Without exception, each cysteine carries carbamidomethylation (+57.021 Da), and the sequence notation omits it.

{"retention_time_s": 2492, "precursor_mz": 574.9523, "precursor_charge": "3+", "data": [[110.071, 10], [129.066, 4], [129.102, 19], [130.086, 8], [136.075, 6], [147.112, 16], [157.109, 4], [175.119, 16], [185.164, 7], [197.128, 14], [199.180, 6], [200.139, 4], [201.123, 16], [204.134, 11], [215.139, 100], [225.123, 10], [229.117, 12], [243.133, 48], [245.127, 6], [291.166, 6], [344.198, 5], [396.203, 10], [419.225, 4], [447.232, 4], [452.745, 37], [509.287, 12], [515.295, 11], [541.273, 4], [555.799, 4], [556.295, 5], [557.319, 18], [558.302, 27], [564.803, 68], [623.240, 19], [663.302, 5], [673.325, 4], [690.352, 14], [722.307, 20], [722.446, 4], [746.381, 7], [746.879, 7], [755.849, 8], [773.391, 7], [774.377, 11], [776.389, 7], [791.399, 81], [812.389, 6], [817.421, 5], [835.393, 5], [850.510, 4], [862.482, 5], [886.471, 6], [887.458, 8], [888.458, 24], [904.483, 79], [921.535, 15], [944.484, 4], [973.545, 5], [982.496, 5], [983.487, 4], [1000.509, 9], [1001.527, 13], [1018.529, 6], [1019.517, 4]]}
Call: VLGRFDEAIVCCQR - 0.90
Modified residues: only the fixed ones | Chemical formula: C72H119N23O22S2 | Theoretical neutral mass: 1721.8341 Da | Precursor error: +0.5 ppm | Intensity explained: 12% | Backbone bonds with an ion: 7 of 13 | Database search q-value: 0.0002
Interpreted peaks: 157.109 [y1-H2O], 175.119 [y1], 185.164 [a2], 623.240 [y4], 722.307 [y5], 755.849 [y12^2], 812.389 [y13^2], 817.421 [b7], 835.393 [y6], 888.458 [b8]

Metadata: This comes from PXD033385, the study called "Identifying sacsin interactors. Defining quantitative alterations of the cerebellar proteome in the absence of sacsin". Organisms in this study: Homo sapiens and Mus musculus. Mouse cerebellum lysed in 8 M urea, in-solution trypsin digestion, label-free nLC-ESI-MS/MS on Orbitrap Exploris 480; sacsin immunoprecipitation eluates from differentiated SH-SY5Y cells analysed on Q Exactive HF. Sample conditions: strain: C57BL/6; material: cerebellum; genotype: wild type; extract: whole tissue lysate (8 M urea); method: Orbitrap Exploris 480. The digesting enzyme was trypsin. The method of fragmentation was HCD.